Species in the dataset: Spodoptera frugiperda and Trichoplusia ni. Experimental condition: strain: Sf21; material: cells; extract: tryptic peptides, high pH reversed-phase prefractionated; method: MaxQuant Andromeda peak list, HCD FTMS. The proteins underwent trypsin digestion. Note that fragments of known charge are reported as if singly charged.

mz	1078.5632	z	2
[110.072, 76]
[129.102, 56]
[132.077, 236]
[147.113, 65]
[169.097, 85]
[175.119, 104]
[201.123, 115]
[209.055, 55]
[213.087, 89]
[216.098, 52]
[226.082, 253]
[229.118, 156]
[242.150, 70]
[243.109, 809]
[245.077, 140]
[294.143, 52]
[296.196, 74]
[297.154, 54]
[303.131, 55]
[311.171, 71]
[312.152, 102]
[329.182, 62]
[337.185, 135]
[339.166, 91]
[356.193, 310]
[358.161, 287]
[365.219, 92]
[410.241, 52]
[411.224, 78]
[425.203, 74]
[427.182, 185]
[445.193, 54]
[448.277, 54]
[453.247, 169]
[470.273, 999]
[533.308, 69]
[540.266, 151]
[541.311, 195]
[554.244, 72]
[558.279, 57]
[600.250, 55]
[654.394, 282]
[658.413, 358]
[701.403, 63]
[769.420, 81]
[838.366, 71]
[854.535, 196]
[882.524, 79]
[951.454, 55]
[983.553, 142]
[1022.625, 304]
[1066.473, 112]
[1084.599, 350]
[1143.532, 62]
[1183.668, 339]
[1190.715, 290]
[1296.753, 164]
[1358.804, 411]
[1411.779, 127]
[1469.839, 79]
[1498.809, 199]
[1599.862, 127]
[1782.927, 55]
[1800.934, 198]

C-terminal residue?
That is arginine (R).

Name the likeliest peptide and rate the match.
NQLSNTSDIVTTLDLAPPTR (0.99)

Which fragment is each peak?
169.097 → internal AP
175.119 → y1
201.123 → internal LS
216.098 → internal NT
226.082 → b2-NH3
229.118 → internal DI
242.150 → internal QL
243.109 → b2
303.131 → internal SNT
311.171 → internal QLS-H2O
329.182 → internal QLS
339.166 → b3-NH3
356.193 → b3
453.247 → y4-NH3
470.273 → y4
541.311 → y5
654.394 → y6
769.420 → y7
983.553 → y9
1084.599 → y10
1183.668 → y11
1296.753 → y12
1411.779 → y13
1498.809 → y14
1599.862 → y15
1782.927 → y17-H2O
1800.934 → y17

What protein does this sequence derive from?
Double-strand-break repair protein rad21 homolog isoform X1 (LOC118269626, A0A9R0F4Z5, Spodoptera frugiperda), residues 432 to 451 (not unique: other genes encoding it, 3).

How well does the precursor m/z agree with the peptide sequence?
m/z calculated: 1078.5633. Resulting error: -0.1 ppm.

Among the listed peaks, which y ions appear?
y1, y4, y5, y6, y7, y9, y10, y11, y12, y13, y14, y15 and y17.

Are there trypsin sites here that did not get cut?
Count: 0.